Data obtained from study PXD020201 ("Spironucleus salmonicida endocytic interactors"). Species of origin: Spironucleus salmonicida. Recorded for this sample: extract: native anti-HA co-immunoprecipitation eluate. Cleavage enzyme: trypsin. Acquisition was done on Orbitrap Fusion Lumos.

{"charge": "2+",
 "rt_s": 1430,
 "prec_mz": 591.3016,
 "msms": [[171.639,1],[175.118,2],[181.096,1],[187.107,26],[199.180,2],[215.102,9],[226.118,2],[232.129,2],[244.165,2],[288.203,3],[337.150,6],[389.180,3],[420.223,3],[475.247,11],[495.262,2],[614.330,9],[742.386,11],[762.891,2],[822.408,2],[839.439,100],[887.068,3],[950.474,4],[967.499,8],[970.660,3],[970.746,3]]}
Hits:
1. DVQPQYYLR 0.99
Mods: none
Formula: C54H80N14O16
Calculated mass: 1180.5877 Da
Precursor mass error: +0.8 ppm
Explained intensity: 82%
Protein: Histone acetyltransferase (SS50377_15143, V6LKL9)
Position in protein: 34-42
Protein's organism: Spironucleus salmonicida
Fragment assignments:
175.12,y1+
288.20,y2+
614.33,y4+
742.39,y5+
839.44,y6+
420.22,y6++
967.50,y7+
215.10,b2+
822.41,y6-NH3+
950.47,y7-NH3+
187.11,a2+
226.12,internal QP
389.18,internal PQY